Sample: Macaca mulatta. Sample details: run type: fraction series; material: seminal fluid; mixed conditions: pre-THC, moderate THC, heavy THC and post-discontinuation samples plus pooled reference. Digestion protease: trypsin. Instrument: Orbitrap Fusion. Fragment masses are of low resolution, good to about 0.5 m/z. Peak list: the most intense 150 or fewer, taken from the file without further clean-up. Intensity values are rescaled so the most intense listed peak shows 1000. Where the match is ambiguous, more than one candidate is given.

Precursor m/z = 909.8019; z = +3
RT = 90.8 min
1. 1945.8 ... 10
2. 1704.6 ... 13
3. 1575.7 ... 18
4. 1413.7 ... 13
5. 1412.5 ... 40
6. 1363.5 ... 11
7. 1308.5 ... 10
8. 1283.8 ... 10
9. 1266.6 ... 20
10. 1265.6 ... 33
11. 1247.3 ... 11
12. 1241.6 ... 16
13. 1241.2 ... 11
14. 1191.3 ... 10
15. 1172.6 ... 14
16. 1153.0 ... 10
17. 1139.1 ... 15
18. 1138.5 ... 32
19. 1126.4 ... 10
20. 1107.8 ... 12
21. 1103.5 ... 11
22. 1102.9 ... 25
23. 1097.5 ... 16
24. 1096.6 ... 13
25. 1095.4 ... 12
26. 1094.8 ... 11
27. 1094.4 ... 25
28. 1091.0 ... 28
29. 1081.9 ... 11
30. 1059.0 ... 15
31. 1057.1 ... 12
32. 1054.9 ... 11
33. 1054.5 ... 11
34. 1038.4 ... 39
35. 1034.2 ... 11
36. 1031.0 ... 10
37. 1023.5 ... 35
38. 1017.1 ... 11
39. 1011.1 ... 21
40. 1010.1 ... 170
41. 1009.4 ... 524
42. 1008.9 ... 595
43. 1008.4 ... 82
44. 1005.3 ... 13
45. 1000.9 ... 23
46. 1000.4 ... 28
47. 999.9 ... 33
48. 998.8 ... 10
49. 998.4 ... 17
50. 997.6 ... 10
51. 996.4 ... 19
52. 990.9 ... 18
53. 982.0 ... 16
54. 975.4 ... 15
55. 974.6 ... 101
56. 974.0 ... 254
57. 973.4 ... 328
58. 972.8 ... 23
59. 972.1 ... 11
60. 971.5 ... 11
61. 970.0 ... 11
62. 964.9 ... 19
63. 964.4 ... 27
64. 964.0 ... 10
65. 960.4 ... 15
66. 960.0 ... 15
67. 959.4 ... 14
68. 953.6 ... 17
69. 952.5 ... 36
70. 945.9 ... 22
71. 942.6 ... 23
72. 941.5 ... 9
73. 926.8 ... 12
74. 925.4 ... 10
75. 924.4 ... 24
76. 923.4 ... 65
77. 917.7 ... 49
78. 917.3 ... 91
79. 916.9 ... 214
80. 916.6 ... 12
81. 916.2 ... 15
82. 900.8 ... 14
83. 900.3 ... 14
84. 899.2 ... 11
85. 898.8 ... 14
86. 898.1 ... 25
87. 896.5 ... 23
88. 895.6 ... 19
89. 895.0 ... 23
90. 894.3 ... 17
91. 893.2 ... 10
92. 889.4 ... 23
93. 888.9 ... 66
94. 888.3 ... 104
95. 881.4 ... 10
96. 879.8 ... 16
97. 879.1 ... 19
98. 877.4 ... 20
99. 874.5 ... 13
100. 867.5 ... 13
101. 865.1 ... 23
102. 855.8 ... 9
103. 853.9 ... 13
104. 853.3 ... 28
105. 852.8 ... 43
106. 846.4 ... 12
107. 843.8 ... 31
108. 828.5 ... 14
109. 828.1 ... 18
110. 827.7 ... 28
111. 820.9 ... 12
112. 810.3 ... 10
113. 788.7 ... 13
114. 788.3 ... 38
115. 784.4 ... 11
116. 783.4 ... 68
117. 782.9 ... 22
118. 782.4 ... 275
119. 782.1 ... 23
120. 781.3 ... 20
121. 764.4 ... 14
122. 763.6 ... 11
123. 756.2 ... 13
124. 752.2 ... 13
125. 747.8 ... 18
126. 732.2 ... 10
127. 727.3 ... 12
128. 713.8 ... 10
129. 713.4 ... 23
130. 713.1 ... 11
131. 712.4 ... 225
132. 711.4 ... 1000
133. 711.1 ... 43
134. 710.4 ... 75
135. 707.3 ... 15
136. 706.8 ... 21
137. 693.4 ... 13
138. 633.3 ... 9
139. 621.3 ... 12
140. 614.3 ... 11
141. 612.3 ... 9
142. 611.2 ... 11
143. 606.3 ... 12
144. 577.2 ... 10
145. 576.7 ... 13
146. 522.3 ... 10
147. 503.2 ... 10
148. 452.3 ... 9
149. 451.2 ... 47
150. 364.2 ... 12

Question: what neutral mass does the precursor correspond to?
The neutral mass is 2726.384 Da, from (m/z − 1.00728) × 3.

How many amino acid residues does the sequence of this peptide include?
Its length is 20 residues.

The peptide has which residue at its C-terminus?
Lysine, K.

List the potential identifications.
[TMTpro]-ADAM[Oxidation]TLDGGLM[Oxidation]YEAGLAPYK[TMTpro]
Estimated probability: 99%

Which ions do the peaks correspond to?
451.2 y1; 452.3 y1 isotope; 706.8 b11^2; 711.4 y3; 712.4 y3 isotope; 782.4 y4; 843.8 b13-H2O^2; 852.8 b13^2; 888.3 b14^2; 916.9 b15^2; 923.4 b6; 924.4 b6 isotope; 952.5 y6; 953.6 y6 isotope; 964.4 b16-H2O^2; 973.4 b16^2; 999.9 b17-H2O^2; 1008.9 b17^2; 1023.5 y7; 1038.4 b7; 1265.6 b10; 1266.6 b10 isotope; 1412.5 b11; 1413.7 b11 isotope

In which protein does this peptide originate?
Lactotransferrin (LTF, F7BYZ5), residues 73 to 92; the same sequence is also encoded elsewhere (other genes: 1).